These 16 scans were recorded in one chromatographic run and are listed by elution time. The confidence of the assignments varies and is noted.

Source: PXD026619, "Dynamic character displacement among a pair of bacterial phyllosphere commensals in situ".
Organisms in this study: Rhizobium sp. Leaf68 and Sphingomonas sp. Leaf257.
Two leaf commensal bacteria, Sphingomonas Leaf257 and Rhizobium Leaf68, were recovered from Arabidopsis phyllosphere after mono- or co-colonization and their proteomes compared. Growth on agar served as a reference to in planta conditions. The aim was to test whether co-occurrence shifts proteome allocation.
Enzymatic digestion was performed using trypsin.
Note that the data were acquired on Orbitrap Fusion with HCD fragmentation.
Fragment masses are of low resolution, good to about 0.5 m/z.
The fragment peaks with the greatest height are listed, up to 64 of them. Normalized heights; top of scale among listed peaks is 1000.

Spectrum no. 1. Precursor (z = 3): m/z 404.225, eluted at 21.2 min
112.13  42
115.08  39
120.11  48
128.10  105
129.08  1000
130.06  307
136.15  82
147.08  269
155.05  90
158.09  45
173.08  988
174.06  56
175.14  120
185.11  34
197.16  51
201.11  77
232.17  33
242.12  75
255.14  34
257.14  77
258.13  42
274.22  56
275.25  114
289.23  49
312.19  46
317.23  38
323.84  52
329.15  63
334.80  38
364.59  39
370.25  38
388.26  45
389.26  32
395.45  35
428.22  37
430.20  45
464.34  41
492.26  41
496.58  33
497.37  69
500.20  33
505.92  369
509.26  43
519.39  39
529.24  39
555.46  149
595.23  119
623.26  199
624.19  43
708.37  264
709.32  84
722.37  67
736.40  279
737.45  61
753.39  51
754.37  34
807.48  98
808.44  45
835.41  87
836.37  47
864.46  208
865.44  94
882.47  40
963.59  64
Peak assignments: -
Candidate peptides: not identified
Measured neutral mass: 1209.653 Da

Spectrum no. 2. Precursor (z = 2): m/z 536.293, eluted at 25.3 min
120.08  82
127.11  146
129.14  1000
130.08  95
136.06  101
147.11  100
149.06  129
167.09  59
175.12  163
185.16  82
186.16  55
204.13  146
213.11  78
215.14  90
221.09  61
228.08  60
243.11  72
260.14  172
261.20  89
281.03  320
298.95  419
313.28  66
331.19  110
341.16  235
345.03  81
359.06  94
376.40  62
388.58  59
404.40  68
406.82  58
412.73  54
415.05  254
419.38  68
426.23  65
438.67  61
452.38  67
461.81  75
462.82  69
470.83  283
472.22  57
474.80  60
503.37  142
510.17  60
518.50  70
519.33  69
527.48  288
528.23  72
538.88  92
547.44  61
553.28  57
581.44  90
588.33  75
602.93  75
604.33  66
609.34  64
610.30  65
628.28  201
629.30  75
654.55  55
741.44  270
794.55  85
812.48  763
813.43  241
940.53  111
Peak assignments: 129.14 [y_1-18], 147.11 [y_1], 204.13 [y_2], 243.11 [b_2-17], 260.14 [b_2], 313.28 [b_3-18], 331.19 [b_3], 341.16 [y_3], 406.82 [y_7^2], 426.23 [b_4-18], 470.83 [y_8^2], 510.17 [y_4-17], 527.48 [precursor-18^2], 610.30 [y_5-18], 628.28 [y_5], 629.30 [y_5 13C], 741.44 [y_6], 812.48 [y_7], 813.43 [y_7 13C], 940.53 [y_8]
Candidate peptides: {"MKALTWHGK": "99%"}
Measured neutral mass: 1070.571 Da
Order not shown by the fragments: T5-W6

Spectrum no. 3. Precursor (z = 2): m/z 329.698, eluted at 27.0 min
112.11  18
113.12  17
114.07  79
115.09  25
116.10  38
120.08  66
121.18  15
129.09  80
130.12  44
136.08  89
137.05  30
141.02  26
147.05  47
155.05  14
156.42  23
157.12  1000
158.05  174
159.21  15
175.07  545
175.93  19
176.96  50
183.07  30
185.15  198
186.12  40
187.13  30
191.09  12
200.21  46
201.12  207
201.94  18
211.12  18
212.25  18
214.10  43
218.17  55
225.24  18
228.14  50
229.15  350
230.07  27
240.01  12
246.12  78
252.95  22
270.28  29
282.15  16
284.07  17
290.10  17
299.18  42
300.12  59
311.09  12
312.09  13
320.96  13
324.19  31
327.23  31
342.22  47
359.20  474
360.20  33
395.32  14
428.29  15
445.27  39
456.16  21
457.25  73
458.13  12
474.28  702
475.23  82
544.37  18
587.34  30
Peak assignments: 129.09 [y_1-18], 147.05 [y_1], 157.12 [a_2], 185.15 [b_2], 200.21 [y_2-18], 201.12 [y_2-17], 218.17 [y_2], 299.18 [b_3], 457.25 [y_5-17], 458.13 [y_5-17 13C], 474.28 [y_5], 475.23 [y_5 13C]
Candidate peptides: {"LANAAAK": "55%"}
Measured neutral mass: 657.381 Da

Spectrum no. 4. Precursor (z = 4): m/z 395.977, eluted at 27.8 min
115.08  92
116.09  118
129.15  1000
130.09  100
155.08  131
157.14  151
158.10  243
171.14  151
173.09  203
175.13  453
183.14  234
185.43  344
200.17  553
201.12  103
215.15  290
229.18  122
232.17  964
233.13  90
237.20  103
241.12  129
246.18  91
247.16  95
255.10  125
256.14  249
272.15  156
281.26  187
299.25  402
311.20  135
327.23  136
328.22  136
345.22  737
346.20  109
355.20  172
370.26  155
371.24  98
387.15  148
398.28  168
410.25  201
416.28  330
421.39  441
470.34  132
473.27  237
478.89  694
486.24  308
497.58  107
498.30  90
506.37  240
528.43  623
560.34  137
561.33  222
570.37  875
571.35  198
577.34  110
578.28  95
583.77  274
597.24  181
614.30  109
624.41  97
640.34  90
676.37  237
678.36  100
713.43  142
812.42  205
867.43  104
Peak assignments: 157.14 [y_1-18], 158.10 [y_1-17], 171.14 [b_2], 175.13 [y_1], 215.15 [y_2-17], 232.17 [y_2], 281.26 [b_3-18], 299.25 [b_3], 370.26 [b_7^2 or a_4], 398.28 [b_4], 624.41 [b_6], 867.43 [b_8]
Candidate peptides: {"IGQVLLDQARSPAGR": "98%"}
Measured neutral mass: 1579.879 Da
Order not shown by the fragments: I1-G2, D7-Q8, A9-A13

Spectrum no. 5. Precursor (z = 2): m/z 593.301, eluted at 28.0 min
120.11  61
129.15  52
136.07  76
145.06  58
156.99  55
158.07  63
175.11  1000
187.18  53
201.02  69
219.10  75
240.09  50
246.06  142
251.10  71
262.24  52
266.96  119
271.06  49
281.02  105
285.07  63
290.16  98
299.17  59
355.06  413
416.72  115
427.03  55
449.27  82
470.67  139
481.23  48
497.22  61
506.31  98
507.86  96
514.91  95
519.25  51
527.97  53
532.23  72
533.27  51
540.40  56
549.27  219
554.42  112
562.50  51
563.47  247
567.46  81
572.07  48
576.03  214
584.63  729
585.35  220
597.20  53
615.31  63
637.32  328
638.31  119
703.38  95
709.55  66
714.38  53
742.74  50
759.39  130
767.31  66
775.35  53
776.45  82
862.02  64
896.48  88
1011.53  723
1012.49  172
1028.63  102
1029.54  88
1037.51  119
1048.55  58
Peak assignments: 120.11 [F immonium], 158.07 [y_1-17], 175.11 [y_1], 246.06 [b_2], 290.16 [y_2], 470.67 [y_7^2], 506.31 [b_8^2], 527.97 [y_8^2], 532.23 [b_4-17], 540.40 [y_4], 549.27 [b_4], 584.63 [precursor-18^2], 637.32 [y_5], 638.31 [y_5 13C], 759.39 [b_6], 775.35 [y_6-18], 776.45 [y_6-17], 896.48 [b_7], 1011.53 [b_8], 1012.49 [b_8 13C], 1037.51 [y_8-17]
Candidate peptides: {"MNFRPLHDR": "95%"}
Measured neutral mass: 1184.587 Da
Order not shown by the fragments: F3-R4

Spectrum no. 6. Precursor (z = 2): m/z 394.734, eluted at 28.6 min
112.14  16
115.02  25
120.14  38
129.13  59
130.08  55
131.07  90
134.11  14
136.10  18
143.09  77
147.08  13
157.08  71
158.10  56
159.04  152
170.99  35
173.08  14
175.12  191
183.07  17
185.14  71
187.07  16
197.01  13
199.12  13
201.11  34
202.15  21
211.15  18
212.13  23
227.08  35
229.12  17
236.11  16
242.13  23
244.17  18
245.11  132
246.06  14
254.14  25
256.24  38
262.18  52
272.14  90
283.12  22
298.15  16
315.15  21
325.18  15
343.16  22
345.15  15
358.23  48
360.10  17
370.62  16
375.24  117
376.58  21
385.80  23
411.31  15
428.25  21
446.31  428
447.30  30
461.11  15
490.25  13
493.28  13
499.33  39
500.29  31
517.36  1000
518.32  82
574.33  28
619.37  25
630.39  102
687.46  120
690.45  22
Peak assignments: 131.07 [a_2], 157.08 [y_1-18], 159.04 [b_2], 175.12 [y_1], 245.11 [y_2-17], 254.14 [b_3-18], 262.18 [y_2], 272.14 [b_3], 315.15 [a_4], 343.16 [b_4], 358.23 [y_3-17], 375.24 [y_3], 385.80 [precursor-18^2], 428.25 [y_4-18], 446.31 [y_4], 447.30 [y_4 13C], 517.36 [y_5], 518.32 [y_5 13C], 630.39 [y_6], 687.46 [y_7]
Candidate peptides: {"TGIAAISR": "98%"}
Measured neutral mass: 787.453 Da
Order not shown by the fragments: none

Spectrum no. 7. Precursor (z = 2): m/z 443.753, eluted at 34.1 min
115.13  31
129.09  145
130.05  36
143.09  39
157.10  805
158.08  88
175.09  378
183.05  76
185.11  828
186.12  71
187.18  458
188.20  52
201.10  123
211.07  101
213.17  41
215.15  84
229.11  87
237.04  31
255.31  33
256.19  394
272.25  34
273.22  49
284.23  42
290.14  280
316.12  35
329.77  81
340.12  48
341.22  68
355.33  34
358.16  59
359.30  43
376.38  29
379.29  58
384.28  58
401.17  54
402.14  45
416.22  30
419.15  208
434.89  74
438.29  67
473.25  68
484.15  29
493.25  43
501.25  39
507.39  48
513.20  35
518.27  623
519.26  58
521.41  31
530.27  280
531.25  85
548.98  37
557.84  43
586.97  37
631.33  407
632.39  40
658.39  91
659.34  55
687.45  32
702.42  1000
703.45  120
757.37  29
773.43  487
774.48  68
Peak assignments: 157.10 [a_2], 175.09 [y_1], 185.11 [b_2], 256.19 [b_3], 290.14 [y_2], 341.22 [a_4], 401.17 [y_3-18], 419.15 [y_3], 501.25 [y_4-17], 518.27 [y_4], 519.26 [y_4 13C], 631.33 [y_5], 632.39 [y_5 13C], 702.42 [y_6], 703.45 [y_6 13C], 773.43 [y_7], 774.48 [y_7 13C]
Candidate peptides: {"IAALVEDR": "99%"}
Measured neutral mass: 885.491 Da
Order not shown by the fragments: none

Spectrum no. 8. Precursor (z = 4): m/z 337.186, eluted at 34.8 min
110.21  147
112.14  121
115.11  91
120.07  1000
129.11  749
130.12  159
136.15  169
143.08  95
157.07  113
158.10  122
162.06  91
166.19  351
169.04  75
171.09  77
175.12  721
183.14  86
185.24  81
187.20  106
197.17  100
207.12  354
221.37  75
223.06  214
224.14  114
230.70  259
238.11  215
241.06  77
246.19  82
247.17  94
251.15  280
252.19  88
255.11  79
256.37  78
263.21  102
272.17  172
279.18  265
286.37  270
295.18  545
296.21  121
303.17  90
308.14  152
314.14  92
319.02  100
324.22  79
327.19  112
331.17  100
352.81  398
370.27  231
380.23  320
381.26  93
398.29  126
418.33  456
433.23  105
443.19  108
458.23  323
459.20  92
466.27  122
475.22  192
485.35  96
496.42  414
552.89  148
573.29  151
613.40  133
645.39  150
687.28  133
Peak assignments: 166.19 [y_2^2], 175.12 [y_1], 207.12 [b_4^2], 256.37 [b_5^2], 295.18 [y_4^2], 327.19 [a_3], 331.17 [y_2], 352.81 [y_5^2], 418.33 [y_6^2], 496.42 [y_8^2], 552.89 [y_9^2]
Candidate peptides: {"IKIGVMDEERR": "95%"}
Measured neutral mass: 1344.715 Da
Order not shown by the fragments: I1-K2

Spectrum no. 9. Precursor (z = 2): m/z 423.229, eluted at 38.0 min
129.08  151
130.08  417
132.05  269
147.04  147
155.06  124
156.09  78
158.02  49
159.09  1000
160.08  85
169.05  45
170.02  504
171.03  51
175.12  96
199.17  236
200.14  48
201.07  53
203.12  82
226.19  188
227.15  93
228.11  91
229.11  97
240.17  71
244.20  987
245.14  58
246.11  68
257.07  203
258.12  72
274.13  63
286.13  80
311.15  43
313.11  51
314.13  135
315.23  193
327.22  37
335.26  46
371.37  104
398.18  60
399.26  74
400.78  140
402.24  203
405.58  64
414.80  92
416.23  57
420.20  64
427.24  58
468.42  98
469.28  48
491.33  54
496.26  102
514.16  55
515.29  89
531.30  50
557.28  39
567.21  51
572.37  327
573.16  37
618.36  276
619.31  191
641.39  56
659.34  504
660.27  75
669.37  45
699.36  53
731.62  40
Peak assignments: 129.08 [y_1-18], 130.08 [y_1-17], 147.04 [y_1], 226.19 [y_2-18], 244.20 [y_2], 246.11 [a_2], 274.13 [b_2], 313.11 [b_3-18], 315.23 [y_3], 402.24 [y_4], 416.23 [a_4], 515.29 [y_5], 531.30 [b_5], 572.37 [y_6], 641.39 [y_7-18], 659.34 [y_7], 660.27 [y_7 13C], 699.36 [b_7]
Candidate peptides: {"WSGLSAPK": "99%"}
Measured neutral mass: 844.443 Da
Order not shown by the fragments: none

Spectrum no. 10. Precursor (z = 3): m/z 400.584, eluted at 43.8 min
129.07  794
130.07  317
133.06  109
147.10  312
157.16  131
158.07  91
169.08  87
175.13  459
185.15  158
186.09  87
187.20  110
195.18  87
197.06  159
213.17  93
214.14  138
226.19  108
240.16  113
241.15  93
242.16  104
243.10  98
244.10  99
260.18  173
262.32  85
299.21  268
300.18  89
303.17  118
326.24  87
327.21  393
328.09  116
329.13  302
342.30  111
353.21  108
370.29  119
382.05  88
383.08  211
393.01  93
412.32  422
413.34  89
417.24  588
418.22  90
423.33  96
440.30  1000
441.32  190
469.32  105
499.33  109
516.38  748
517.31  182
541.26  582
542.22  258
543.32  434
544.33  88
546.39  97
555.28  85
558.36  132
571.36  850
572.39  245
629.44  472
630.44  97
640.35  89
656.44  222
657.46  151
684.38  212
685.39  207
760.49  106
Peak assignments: 129.07 [a_1], 157.16 [y_1-18], 175.13 [y_1], 197.06 [b_2-17], 214.14 [b_2], 299.21 [a_3], 303.17 [y_2], 327.21 [b_3], 417.24 [y_3], 418.22 [y_3 13C], 423.33 [b_4-17], 440.30 [b_4], 441.32 [b_4 13C], 499.33 [y_4-17], 516.38 [y_4], 517.31 [y_4 13C], 571.36 [b_5], 572.39 [b_5 13C], 629.44 [y_5], 630.44 [y_5 13C], 684.38 [b_6], 760.49 [y_6]
Candidate peptides: {"RGLLMLVNKR": "95%"}
Measured neutral mass: 1198.730 Da
Order not shown by the fragments: R1-G2

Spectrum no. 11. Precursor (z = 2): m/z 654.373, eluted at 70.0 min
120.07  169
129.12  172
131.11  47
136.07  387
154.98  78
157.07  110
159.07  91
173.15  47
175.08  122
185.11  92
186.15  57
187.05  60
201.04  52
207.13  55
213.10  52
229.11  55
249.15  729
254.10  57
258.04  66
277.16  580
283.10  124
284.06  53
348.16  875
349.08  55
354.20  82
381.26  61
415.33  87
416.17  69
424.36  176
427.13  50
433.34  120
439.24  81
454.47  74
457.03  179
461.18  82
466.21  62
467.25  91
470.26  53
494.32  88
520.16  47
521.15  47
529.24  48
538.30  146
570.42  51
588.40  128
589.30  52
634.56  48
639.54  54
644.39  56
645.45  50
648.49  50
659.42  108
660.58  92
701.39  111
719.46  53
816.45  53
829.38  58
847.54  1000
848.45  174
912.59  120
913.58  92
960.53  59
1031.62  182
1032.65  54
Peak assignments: 129.12 [y_1-18], 249.15 [a_2], 277.16 [b_2], 348.16 [b_3], 381.26 [y_3], 424.36 [y_8^2], 433.34 [a_4], 461.18 [b_4], 494.32 [y_4], 847.54 [y_8], 848.45 [y_8 13C], 960.53 [y_9], 1031.62 [y_10], 1032.65 [y_10 13C]
Candidate peptides: {"YIAIPGQALAYK": "75%"}
Measured neutral mass: 1306.731 Da

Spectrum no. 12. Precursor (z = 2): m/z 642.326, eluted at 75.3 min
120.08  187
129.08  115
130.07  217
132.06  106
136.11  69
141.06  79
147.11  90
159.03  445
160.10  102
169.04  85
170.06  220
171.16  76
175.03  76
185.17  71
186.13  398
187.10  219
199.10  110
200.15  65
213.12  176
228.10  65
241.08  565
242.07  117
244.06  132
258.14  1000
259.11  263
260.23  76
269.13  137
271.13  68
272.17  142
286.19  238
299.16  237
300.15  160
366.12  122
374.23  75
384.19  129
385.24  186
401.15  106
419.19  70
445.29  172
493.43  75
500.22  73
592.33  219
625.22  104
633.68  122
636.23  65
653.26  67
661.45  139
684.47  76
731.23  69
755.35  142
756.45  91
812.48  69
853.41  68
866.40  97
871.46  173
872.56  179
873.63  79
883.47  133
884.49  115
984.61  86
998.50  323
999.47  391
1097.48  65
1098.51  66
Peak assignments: 120.08 [F immonium], 129.08 [y_1-18], 130.07 [y_1-17], 136.11 [Y immonium], 147.11 [y_1], 258.14 [a_2], 260.23 [y_2], 286.19 [b_2], 374.23 [y_3], 384.19 [b_3-17], 401.15 [b_3], 445.29 [y_4], 592.33 [y_5], 755.35 [y_6], 756.45 [y_6 13C], 866.40 [y_7-17], 883.47 [y_7], 998.50 [y_8], 1097.48 [y_9]
Candidate peptides: {"WVDQYFANIK": "99%"}
Measured neutral mass: 1282.637 Da
Order not shown by the fragments: none

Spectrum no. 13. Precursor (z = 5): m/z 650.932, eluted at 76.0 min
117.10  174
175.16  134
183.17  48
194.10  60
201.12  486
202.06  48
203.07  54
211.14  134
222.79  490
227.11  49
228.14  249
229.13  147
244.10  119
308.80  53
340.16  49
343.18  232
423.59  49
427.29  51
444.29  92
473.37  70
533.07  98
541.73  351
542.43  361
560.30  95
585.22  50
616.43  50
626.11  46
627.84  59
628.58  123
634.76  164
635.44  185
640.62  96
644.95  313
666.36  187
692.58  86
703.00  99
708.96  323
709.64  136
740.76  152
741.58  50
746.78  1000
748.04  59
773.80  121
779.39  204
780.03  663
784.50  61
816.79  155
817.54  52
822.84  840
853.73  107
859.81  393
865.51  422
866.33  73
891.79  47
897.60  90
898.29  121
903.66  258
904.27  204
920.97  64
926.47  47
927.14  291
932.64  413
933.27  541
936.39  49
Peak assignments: 175.16 [y_1], 211.14 [b_2-17], 222.79 [y_3^2], 228.14 [b_2], 308.80 [y_5^2], 343.18 [b_3], 427.29 [y_3-17], 444.29 [y_3], 473.37 [y_8^2], 541.73 [y_9^2], 616.43 [y_5], 628.58 [y_16^3 or b_11^2], 634.76 [y_11^2], 666.36 [y_17^3], 692.58 [y_12^2], 708.96 [y_18^3], 746.78 [y_19^3], 822.84 [y_21^3], 865.51 [y_22^3], 898.29 [b_8-17 or b_24^3], 903.66 [y_23^3], 932.64 [y_24^3]
Candidate peptides: {"VQDLSDQEVLQIRETIDADHTVEGDLRR": "99%"}
Measured neutral mass: 3249.624 Da
Order not shown by the fragments: V1-Q2, E8-V9, I12-I16, A18-D19, T21-E23, G24-D25, L26-R27

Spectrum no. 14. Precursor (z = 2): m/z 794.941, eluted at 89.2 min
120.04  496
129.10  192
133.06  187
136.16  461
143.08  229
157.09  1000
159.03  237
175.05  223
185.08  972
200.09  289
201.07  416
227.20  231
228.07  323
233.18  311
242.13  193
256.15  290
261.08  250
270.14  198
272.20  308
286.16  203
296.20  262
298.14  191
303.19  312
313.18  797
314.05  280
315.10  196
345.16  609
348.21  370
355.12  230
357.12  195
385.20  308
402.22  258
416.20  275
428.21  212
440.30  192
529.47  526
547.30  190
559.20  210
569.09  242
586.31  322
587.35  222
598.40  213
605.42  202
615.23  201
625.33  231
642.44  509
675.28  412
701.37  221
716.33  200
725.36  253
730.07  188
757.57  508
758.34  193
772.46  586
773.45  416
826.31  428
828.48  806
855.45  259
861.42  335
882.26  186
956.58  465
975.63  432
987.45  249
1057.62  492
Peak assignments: 120.04 [F immonium], 157.09 [a_2 or y_1-18], 175.05 [y_1], 185.08 [b_2], 228.07 [a_3], 256.15 [b_3], 286.16 [y_2-17], 303.19 [y_2], 385.20 [b_4], 416.20 [y_3], 529.47 [y_4 or y_9^2], 605.42 [a_6], 615.23 [b_6-18], 625.33 [y_5-17], 642.44 [y_5], 757.57 [y_6], 828.48 [y_7], 956.58 [y_8], 1057.62 [y_9]
Candidate peptides: {"ALAEFTQADILLQR": "99%"}
Measured neutral mass: 1587.867 Da
Order not shown by the fragments: A1-L2

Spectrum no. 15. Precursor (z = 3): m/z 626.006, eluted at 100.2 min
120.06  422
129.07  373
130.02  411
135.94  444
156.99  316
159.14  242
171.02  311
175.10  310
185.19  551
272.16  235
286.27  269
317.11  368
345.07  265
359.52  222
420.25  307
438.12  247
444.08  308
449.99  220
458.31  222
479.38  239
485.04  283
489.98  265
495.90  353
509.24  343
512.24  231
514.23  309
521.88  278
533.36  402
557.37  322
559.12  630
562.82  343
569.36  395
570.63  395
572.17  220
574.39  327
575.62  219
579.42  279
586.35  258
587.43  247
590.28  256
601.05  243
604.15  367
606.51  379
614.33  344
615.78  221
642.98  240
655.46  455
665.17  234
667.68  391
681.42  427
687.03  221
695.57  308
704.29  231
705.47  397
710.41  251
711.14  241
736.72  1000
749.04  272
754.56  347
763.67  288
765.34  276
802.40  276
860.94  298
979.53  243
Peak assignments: -
Candidate peptides: unassigned
Measured neutral mass: 1874.996 Da

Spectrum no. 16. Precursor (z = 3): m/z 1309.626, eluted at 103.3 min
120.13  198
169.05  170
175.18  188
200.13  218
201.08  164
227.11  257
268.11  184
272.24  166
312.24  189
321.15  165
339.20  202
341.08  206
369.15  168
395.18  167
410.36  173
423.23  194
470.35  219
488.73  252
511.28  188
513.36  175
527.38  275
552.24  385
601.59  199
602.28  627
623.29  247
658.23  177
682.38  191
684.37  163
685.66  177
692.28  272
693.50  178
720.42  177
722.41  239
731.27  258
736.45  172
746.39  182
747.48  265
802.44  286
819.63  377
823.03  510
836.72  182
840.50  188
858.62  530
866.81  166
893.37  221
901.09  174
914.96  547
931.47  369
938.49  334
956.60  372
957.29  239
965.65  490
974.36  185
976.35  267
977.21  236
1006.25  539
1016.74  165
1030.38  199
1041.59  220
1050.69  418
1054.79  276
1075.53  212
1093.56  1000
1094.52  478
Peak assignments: 120.13 [F immonium], 227.11 [b_2-17], 602.28 [y_5], 731.27 [y_6], 802.44 [y_7], 823.03 [b_16^2], 858.62 [b_17^2], 893.37 [b_9], 914.96 [b_18^2], 931.47 [y_8], 956.60 [b_19-18^2], 965.65 [b_19^2], 1006.25 [b_20-18^2], 1030.38 [y_9], 1050.69 [b_21^2], 1075.53 [b_11-18], 1093.56 [b_11], 1094.52 [b_11 13C]
Candidate peptides: {"RSGADFGAMAEPPVEEALTVAPTEAAEQAVEAERQIDA": "90%"}
Measured neutral mass: 3925.856 Da
Order not shown by the fragments: R1-M9, A10-E11, P12-E16, V20-A21, P22-A29, R34-A38